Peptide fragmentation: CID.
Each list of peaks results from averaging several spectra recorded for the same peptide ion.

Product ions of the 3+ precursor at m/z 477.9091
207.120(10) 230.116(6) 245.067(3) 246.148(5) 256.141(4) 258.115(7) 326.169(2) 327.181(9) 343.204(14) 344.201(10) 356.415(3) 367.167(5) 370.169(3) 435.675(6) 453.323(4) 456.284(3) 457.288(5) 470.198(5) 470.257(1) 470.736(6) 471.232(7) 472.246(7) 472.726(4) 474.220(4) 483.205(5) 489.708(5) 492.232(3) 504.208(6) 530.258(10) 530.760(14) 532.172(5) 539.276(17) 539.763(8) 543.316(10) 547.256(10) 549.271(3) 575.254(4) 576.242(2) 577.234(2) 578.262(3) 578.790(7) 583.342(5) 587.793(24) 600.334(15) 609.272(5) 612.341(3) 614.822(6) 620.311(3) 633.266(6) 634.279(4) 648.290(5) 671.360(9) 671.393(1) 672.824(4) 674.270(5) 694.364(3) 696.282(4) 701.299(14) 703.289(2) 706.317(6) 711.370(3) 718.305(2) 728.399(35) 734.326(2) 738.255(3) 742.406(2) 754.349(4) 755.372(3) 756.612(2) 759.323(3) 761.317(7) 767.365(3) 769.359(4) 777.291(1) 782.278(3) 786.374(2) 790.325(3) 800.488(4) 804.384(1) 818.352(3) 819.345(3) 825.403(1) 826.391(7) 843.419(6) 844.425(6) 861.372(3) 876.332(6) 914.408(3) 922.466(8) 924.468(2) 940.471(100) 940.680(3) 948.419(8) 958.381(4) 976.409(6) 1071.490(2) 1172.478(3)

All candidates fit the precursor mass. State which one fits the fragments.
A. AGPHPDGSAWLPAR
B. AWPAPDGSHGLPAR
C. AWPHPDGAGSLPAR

Select C (AWPHPDGAGSLPAR).

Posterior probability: 99%
Fragment annotation: [(940.47, "y10"), (728.40, "y8"), (587.79, "y12²⁺"), (539.28, "y11²⁺"), (600.33, "y6"), (343.20, "y3"), (530.76, "y11-NH3²⁺"), (543.32, "y5"), (530.26, "y11-H2O²⁺"), (327.18, "a3"), (922.47, "y10-H2O"), (948.42, "a10"), (578.79, "y12-H2O²⁺"), (258.12, "b2"), (826.39, "y9-NH3"), (761.32, "b7"), (471.23, "y10²⁺+i"), (976.41, "b10"), (230.12, "a2"), (843.42, "y9"), (470.74, "y10²⁺"), (504.21, "int PHPDG"), (246.15, "y2"), (575.25, "int PHPDGA"), (474.22, "b4-H2O"), (958.38, "b10-H2O"), (456.28, "y4"), (711.37, "y8-NH3"), (492.23, "b4"), (326.17, "y3-NH3"), (1071.49, "b11-H2O"), (671.39, "y7"), (825.40, "y9-H2O")]